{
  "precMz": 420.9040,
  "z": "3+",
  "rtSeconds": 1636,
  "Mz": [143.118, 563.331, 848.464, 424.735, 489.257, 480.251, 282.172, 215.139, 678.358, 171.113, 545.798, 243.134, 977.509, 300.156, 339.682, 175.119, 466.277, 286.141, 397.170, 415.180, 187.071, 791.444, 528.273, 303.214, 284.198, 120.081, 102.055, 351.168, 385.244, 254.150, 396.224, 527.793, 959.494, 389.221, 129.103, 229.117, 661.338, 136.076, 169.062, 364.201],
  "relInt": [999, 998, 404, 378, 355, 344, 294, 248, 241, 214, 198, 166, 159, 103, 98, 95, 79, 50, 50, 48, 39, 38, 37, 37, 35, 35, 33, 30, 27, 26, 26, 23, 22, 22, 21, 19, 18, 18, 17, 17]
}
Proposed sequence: GIIEGLDPYKR - 99%
Modifications: none | Chemical formula: C57H93N15O17 | Calculated mass: 1259.6874 Da | Error: +2.2 ppm | Cleavages seen: 9 of 10 | Protein match: TonB-dependent receptor plug (Celly_2141, F0REY7) | Species: Cellulophaga lytica | Order not fixed by the main ion series: G1-I2
Peaks accounted for:
m/z 102.06: imm. E
m/z 136.08: imm. Y
m/z 143.12: a(2)
m/z 169.06: internal-EG-H2O
m/z 171.11: b(2)
m/z 175.12: y(1)
m/z 187.07: internal-EG
m/z 215.14: internal-IE-CO
m/z 229.12: internal-LD
m/z 243.13: internal-IE
m/z 282.17: y(4)^2
m/z 284.20: b(3)
m/z 286.14: internal-GLD
m/z 300.16: internal-IEG
m/z 303.21: y(2)
m/z 339.68: y(5)^2
m/z 364.20: y(9)^3
m/z 389.22: internal-PYK
m/z 396.22: y(6)^2
m/z 415.18: internal-EGLD
m/z 424.74: y(7)^2
m/z 466.28: y(3)
m/z 480.25: y(8)-H2O^2
m/z 489.26: y(8)^2
m/z 545.80: y(9)^2
m/z 563.33: y(4)
m/z 661.34: y(5)-NH3
m/z 678.36: y(5)
m/z 791.44: y(6)
m/z 848.46: y(7)
m/z 959.49: y(8)-H2O
m/z 977.51: y(8)

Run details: Organisms in this study: Cellulophaga lytica and Pseudosulfitobacter pseudonitzschiae. Recorded for this sample: material: cells from agar colonies; medium: RMAR agar (1.2% agar). The digest was prepared with trypsin. The instrument in this experiment was Orbitrap Exploris 480; ions were fragmented by HCD.